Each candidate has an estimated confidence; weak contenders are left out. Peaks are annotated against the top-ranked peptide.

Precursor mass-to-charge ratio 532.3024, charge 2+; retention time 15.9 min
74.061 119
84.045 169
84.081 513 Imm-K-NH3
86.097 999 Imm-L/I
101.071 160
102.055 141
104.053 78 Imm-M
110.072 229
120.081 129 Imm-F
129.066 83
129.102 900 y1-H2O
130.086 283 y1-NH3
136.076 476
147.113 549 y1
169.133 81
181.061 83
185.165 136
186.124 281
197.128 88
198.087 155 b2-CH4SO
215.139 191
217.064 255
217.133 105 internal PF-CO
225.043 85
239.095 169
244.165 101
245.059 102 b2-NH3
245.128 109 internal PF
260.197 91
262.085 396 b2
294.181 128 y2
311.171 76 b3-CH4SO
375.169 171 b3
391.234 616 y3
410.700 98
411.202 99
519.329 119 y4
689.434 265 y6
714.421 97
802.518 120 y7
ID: M[Oxidation]NLGIKPFK, high
Mods: oxidation on M1
Chemical formula: C49H82N12O12S
Precursor error: +0.6 ppm
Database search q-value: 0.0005
Observed mass: 1062.590 Da
Order taken from the database: M1-N2, G4-I5

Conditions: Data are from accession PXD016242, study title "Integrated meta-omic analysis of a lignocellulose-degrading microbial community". Recorded for this sample: organism: SEM1b microbial consortium (Ruminiclostridium thermocellum, Coprothermobacter proteolyticus, Methanothermobacter thermautotrophicus and others); material: cells from culture; medium: spruce cellulose medium; time: 13 h. Digested with trypsin. Instrument: Q Exactive, HCD.